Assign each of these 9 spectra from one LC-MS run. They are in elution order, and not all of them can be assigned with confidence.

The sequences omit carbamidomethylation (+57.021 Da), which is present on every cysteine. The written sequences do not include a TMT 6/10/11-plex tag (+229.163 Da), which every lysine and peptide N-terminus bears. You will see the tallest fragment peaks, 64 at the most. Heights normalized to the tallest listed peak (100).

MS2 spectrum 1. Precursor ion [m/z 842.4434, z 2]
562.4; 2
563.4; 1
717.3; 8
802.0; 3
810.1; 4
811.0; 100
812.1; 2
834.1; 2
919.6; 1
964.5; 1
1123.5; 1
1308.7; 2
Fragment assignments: 562.4: y2; 1308.7: b10
Potential peptides:
#1 M[Oxidation]TSGVSQGEWK 60%

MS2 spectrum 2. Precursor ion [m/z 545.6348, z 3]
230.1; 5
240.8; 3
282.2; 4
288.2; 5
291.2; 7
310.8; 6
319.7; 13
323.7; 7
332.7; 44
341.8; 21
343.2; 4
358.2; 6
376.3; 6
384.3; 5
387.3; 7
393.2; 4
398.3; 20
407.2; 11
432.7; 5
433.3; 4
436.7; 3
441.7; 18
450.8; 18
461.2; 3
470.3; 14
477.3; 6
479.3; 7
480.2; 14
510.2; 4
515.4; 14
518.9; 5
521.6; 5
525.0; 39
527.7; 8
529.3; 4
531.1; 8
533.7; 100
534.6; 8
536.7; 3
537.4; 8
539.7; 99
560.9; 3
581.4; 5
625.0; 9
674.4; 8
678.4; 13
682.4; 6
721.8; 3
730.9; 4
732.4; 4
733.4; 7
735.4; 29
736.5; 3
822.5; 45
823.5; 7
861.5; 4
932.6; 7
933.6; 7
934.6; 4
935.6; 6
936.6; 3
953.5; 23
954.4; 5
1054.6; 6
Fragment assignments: 288.2: y2; 387.3: y3; 515.4: y4; 678.4: y5; 735.4: y6; 822.5: y7; 953.5: y8; 477.3: y8(2+); 1054.6: y9; 527.7: y9(2+); 343.2: b1; 480.2: b2; 581.4: b3; 291.2: b3(2+); 682.4: b4; 341.8: b4(2+); 407.2: b5(2+); 450.8: b6(2+); 479.3: b7(2+); 560.9: b8(2+); 625.0: b9(2+); 674.4: b10(2+); 730.9: b11(2+); 332.7: b4-H2O(2+); 398.3: b5-H2O(2+); 441.7: b6-H2O(2+); 470.3: b7-H2O(2+); 539.7: parent-H2O(3+); 736.5: y6 iso1; 823.5: y7 iso1; 954.4: y8 iso1
Potential peptides:
#1 IHTTMSGYQVLR 99%
Elemental formula: C69[13C]4H120N19[15N]O20S
Backbone bonds with an ion: 11 of 11
From protein: Nucleolar protein 6 (NOL6, Q9H6R4)
Species: Homo sapiens

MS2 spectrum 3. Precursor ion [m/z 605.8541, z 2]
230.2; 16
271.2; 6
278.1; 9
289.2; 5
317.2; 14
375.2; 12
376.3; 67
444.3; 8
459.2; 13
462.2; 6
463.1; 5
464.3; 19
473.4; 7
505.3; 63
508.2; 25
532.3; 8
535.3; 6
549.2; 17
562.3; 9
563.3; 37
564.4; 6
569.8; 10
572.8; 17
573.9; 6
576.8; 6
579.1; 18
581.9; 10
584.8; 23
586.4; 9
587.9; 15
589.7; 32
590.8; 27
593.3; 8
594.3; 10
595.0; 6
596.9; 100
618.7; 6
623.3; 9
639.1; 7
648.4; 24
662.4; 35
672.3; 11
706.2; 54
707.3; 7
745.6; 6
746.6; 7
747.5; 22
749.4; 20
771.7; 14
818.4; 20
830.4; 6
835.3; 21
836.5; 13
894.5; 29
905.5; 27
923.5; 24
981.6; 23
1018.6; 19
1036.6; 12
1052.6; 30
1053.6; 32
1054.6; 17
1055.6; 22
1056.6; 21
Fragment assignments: 375.2: y3; 462.2: y4; 549.2: y5; 648.4: y6; 747.5: y7; 894.5: y8; 317.2: b1; 464.3: b2; 563.3: b3; 662.4: b4; 749.4: b5; 923.5: b7; 1036.6: b8; 271.2: y2-NH3; 532.3: y5-NH3; 818.4: b6-H2O; 905.5: b7-H2O; 1018.6: b8-H2O; 289.2: a1; 535.3: a3; 596.9: parent-H2O(2+); 564.4: b3 iso1
Potential peptides:
#1 SFVVSSSLR 99%
Elemental formula: C51[13C]4H92N13[15N]O16
Backbone bonds with an ion: 8 of 8
From protein: Zinc finger protein 668 (ZNF668, Q96K58)
Species: Homo sapiens

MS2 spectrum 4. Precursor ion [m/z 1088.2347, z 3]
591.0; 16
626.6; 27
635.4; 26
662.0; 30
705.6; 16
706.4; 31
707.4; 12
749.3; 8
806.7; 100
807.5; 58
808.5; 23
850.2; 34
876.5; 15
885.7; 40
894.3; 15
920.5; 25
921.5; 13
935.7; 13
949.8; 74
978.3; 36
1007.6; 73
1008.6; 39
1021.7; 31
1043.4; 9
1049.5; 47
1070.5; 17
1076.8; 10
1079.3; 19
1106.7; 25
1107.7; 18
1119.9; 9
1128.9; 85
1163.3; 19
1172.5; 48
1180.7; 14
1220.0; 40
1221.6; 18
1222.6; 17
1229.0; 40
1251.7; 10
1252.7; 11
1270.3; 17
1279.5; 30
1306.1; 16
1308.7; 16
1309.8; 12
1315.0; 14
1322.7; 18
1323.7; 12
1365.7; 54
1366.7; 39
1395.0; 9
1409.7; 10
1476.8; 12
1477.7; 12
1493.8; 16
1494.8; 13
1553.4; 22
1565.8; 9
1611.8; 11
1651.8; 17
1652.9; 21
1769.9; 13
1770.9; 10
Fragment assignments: 635.4: y3; 706.4: y4; 807.5: y5; 920.5: y6; 1007.6: y7; 1106.7: y8; 1221.6: y9; 1308.7: y10; 1365.7: y11; 1493.8: y12; 1651.8: y14; 1180.7: b7; 591.0: b7(2+); 1251.7: b8; 626.6: b8(2+); 1322.7: b9; 662.0: b9(2+); 1409.7: b10; 705.6: b10(2+); 1611.8: b12; 806.7: b12(2+); 850.2: b13(2+); 1769.9: b14; 885.7: b14(2+); 949.8: b15(2+); 978.3: b16(2+); 1021.7: b17(2+); 1079.3: b18(2+); 1128.9: b19(2+); 1172.5: b20(2+); 1229.0: b21(2+); 1279.5: b22(2+); 1315.0: b23(2+); 1395.0: b24(2+); 1049.5: b25(3+); 1476.8: y12-NH3; 876.5: b14-H2O(2+); 1163.3: b20-H2O(2+); 1270.3: b22-H2O(2+); 1070.5: b18-NH3(2+) or b18-H2O(2+); 707.4: y4 iso1; 808.5: y5 iso1; 921.5: y6 iso1; 1008.6: y7 iso1; 1107.7: y8 iso1; 1222.6: y9 iso1; 1309.8: y10 iso1; 1323.7: b9 iso1; 1366.7: y11 iso1; 1477.7: y12-NH3 iso1; 1494.8: y12 iso1; 1652.9: y14 iso1; 1770.9: b14 iso1
Potential peptides:
#1 KGGSYTQAASSDSAQGSDVSLTACKV 99%
Elemental formula: C128[13C]12H231N34[15N]3O49S
Backbone bonds with an ion: 18 of 25
From protein: HLA class I histocompatibility antigen, A alpha chain (HLA-A, P04439)
Species: Homo sapiens

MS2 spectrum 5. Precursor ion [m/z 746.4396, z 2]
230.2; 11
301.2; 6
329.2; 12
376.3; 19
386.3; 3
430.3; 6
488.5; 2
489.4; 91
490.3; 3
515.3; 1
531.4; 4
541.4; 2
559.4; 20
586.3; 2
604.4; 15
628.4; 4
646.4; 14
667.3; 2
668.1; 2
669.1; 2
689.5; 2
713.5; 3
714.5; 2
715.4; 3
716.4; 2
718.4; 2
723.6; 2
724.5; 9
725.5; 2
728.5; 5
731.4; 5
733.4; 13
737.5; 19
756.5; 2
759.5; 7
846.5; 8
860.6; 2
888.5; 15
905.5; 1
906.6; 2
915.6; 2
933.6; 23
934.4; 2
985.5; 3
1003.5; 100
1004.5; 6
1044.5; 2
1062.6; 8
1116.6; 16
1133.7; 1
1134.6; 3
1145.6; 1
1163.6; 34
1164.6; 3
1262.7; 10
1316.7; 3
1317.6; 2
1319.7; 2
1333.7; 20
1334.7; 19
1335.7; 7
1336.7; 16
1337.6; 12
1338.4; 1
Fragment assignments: 376.3: y1; 489.4: y2; 604.4: y3; 733.4: y4; 846.5: y5; 933.6: y6; 1062.6: y7; 1163.6: y8; 329.2: b1; 430.3: b2; 559.4: b3; 646.4: b4; 759.5: b5; 888.5: b6; 1003.5: b7; 1116.6: b8; 715.4: y4-H2O; 1044.5: y7-H2O; 1145.6: y8-H2O; 541.4: b3-H2O; 628.4: b4-H2O; 985.5: b7-H2O; 301.2: a1; 531.4: a3; 731.4: a5; 860.6: a6; 737.5: parent-H2O(2+); 490.3: y2 iso1; 934.4: y6 iso1; 1004.5: b7 iso1; 1164.6: y8 iso1
Potential peptides:
#1 VTESIEDIK 99%
Elemental formula: C60[13C]8H116N12[15N]2O22
Backbone bonds with an ion: 8 of 8
From protein: Zinc finger MYM-type protein 4 (ZMYM4, Q5VZL5)
Species: Homo sapiens

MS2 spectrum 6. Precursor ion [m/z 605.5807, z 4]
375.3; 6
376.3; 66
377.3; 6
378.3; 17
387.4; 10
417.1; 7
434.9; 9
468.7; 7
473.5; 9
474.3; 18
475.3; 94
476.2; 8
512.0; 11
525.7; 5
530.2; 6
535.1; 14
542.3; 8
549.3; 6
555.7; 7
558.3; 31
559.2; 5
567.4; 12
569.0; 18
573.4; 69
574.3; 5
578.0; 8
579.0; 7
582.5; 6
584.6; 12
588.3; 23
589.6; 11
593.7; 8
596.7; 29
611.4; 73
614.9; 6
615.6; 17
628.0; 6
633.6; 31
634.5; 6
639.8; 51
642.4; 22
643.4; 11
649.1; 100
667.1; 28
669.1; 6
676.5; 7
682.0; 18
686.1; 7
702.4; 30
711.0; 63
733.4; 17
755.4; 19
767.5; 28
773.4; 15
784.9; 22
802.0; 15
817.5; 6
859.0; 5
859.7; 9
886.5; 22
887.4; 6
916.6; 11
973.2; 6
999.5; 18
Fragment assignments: 376.3: y1; 475.3: y2; 588.3: y3; 702.4: y4; 817.5: y5; 542.3: y7(2+); 578.0: y8(2+); 642.4: y9(2+); 711.0: y10(2+); 767.5: y11(2+); 558.3: b3; 773.4: b5; 886.5: b6; 999.5: b7; 633.6: b9(2+); 669.1: b10(2+); 733.4: b11(2+); 802.0: b12(2+); 859.7: b13(2+); 573.4: b13(3+); 916.6: b14(2+); 611.4: b14(3+); 973.2: b15(2+); 649.1: b15(3+); 755.4: b5-H2O; 530.2: a3; 569.0: b8(2+) or y8-H2O(2+); 377.3: y1 iso1; 476.2: y2 iso1; 559.2: b3 iso1; 887.4: b6 iso1
Potential peptides:
#1 NVDQSLIHEAEHDNLVK 99%
Elemental formula: C99[13C]8H173N27[15N]2O34
Backbone bonds with an ion: 13 of 16
From protein: Probable ATP-dependent RNA helicase DDX60 (DDX60, Q8IY21)
Species: Homo sapiens

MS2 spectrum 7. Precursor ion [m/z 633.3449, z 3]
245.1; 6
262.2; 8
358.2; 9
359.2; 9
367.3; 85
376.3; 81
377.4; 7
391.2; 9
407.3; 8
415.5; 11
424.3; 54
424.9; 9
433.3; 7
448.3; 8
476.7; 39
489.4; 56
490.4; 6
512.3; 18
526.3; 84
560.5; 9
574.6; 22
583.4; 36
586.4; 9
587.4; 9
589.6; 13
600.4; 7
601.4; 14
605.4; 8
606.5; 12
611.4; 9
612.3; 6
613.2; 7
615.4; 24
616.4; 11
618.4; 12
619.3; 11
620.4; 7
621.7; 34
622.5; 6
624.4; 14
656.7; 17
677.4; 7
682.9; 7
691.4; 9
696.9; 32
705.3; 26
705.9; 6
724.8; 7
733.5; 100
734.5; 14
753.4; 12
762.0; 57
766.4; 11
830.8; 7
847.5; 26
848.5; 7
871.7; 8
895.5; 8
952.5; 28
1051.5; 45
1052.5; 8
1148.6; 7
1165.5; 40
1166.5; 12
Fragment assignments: 376.3: y1; 489.4: y2; 245.1: y2(2+); 733.5: y4; 367.3: y4(2+); 847.5: y5; 424.3: y5(2+); 766.4: b4; 895.5: b5; 952.5: b6; 476.7: b6(2+); 1051.5: b7; 526.3: b7(2+); 1165.5: b8; 583.4: b8(2+); 705.3: b10(2+); 762.0: b11(2+); 358.2: y1-H2O; 618.4: y3-H2O; 601.4: b3-H2O; 1148.6: b8-NH3; 377.4: y1 iso1; 490.4: y2 iso1; 734.5: y4 iso1; 848.5: y5 iso1; 1052.5: b7 iso1; 1166.5: b8 iso1
Potential peptides:
#1 EPYM[Oxidation]EGVNPFIK 99%
Elemental formula: C82[13C]8H138N16[15N]2O24S
Backbone bonds with an ion: 7 of 11
From protein: Ras GTPase-activating protein 1 (RASA1, P20936)
Species: Homo sapiens

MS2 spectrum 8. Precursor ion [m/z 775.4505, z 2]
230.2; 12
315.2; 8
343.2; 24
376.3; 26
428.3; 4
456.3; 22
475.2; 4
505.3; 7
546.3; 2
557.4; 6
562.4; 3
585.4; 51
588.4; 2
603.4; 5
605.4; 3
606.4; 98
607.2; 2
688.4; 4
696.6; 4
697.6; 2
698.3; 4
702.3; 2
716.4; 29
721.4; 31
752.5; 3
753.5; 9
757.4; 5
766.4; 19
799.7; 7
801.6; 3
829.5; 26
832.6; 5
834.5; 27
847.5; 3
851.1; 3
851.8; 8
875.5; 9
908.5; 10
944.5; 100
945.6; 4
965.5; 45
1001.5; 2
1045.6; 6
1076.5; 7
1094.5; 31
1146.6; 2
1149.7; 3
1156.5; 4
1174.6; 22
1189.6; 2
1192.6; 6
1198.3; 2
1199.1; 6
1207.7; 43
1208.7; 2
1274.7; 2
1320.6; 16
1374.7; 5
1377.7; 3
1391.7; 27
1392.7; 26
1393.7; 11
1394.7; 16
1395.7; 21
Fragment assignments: 376.3: y1; 505.3: y2; 606.4: y3; 721.4: y4; 834.5: y5; 965.5: y6; 1094.5: y7; 1207.7: y8; 343.2: b1; 456.3: b2; 585.4: b3; 716.4: b4; 829.5: b5; 944.5: b6; 1045.6: b7; 1174.6: b8; 588.4: y3-H2O; 1076.5: y7-H2O; 1189.6: y8-H2O; 698.3: b4-H2O; 1156.5: b8-H2O; 315.2: a1; 428.3: a2; 557.4: a3; 688.4: a4; 801.6: a5; 1146.6: a8; 766.4: parent-H2O(2+); 607.2: y3 iso1; 945.6: b6 iso1; 1208.7: y8 iso1
Potential peptides:
#1 LLEMLDTEK 99%
Elemental formula: C63[13C]8H122N12[15N]2O21S
Backbone bonds with an ion: 8 of 8
From protein: Coiled-coil domain-containing protein 91 (CCDC91, Q7Z6B0)
Species: Homo sapiens

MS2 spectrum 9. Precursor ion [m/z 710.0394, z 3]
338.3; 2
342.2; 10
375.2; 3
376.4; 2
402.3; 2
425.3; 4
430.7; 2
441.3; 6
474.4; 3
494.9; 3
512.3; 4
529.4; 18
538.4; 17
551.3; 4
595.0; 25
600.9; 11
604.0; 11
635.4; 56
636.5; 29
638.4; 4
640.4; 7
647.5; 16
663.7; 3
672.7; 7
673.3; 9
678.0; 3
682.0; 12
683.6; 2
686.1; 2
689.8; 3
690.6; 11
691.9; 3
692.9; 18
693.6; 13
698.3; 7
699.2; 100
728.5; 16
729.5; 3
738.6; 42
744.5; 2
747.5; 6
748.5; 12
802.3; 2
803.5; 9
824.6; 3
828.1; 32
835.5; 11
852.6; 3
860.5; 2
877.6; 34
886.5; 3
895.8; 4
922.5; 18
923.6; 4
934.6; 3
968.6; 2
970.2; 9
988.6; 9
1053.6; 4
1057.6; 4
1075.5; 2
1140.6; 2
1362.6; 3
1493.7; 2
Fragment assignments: 338.3: y2; 425.3: y3; 635.4: y5; 748.5: y6; 835.5: y7; 922.5: y8; 1053.6: y9; 1140.6: y10; 690.6: b4; 803.5: b5; 860.5: b6; 988.6: b7; 1075.5: b8; 604.0: b9(2+); 647.5: b10(2+); 1493.7: b12; 747.5: b12(2+); 852.6: b14(2+); 1057.6: b8-H2O; 529.4: b8-H2O(2+); 595.0: b9-H2O(2+); 638.4: b10-H2O(2+); 1362.6: b11-H2O; 682.0: b11-H2O(2+); 738.6: b12-H2O(2+); 968.6: b16-H2O(2+); 538.4: y4 or b8(2+); 636.5: y5 iso1; 923.6: y8 iso1
Potential peptides:
#1 METVLGQSMSSLPLSYR 99%
Elemental formula: C89[13C]4H155N22[15N]O29S2
Backbone bonds with an ion: 11 of 16
From protein: Nesprin-2 (SYNE2, Q8WXH0)
Species: Homo sapiens

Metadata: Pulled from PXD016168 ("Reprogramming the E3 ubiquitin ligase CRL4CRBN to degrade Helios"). The sample was prepared from Homo sapiens. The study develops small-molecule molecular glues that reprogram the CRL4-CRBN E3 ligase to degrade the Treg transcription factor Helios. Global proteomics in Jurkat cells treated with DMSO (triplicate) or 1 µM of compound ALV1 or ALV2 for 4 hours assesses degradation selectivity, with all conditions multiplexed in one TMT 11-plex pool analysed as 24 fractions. Sample conditions: run type: fraction series; strain: Jurkat; material: cells; health: T-cell acute lymphoblastic leukemia cell line; time: 4 hours; tmt channels: vehicle (DMSO) x3, ALV1 1 µM, ALV2 1 µM; fraction: 3. enzyme=trypsin. Instrument = Orbitrap Fusion Lumos; fragmentation = CID. Fragment masses are of low resolution, good to about 0.5 m/z.